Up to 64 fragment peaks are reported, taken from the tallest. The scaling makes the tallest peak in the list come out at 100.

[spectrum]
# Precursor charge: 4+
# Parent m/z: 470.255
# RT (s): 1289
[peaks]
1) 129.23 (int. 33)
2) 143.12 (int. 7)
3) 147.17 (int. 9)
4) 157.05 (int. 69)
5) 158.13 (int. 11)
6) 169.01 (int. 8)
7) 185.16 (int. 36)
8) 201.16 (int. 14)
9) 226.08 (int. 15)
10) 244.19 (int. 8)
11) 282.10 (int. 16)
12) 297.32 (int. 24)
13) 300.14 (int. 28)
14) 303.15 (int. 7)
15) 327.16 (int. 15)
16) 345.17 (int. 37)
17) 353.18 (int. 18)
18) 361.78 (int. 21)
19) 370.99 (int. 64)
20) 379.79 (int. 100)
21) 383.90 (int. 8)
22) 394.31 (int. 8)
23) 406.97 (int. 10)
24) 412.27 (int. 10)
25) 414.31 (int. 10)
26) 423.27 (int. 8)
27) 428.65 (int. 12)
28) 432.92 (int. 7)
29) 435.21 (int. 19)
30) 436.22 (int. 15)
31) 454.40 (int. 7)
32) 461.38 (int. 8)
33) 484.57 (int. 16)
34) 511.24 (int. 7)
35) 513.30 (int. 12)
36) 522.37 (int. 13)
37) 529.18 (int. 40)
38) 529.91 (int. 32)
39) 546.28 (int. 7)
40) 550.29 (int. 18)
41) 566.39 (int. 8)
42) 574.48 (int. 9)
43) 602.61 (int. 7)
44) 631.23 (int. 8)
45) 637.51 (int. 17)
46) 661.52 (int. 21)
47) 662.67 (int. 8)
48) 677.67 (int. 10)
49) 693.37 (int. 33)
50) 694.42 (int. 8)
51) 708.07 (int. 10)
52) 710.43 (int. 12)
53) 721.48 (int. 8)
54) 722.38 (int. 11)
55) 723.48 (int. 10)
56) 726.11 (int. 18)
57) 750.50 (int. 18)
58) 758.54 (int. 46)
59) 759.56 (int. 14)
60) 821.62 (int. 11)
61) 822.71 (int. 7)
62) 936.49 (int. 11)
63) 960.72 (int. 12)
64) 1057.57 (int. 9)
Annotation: y1-H2O at 129.23 | y1 at 147.17 | a2 at 157.05 | b2 at 185.16 | b3-H2O at 282.10 | b3 at 300.14 | y3-H2O at 327.16 | y3 at 345.17 | y7++ at 379.79 | y15+++ at 484.57 | y10++ at 529.18 | y5 at 574.48 | y6 at 661.52 | y6 iso1 at 662.67 | y14++ at 677.67 | b7 at 693.37 | y15++ at 726.11 | b8 at 750.50 | y7 at 758.54 | y7 iso1 at 759.56 | b9 at 821.62 | b9 iso1 at 822.71 | y9 at 960.72 | y10 at 1057.57
Ranked matches:
1. ALDKPPAGAPSDPSTKPTK [99%]
Modifications: none
Intensity explained: 54%
Bond coverage: 13 of 18
Order not shown by the fragments: A1-L2, P6-A7, S11-D12, T15-K16, P17-T18

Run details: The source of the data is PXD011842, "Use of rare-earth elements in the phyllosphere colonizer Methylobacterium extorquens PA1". Species: Methylorubrum extorquens PA1. Recorded for this sample: strain: PA1; material: bacterial cells. Protein digestion was performed with trypsin. Recorded with HCD fragmentation (instrument: Orbitrap Fusion). Fragment masses are of low resolution, good to about 0.5 m/z.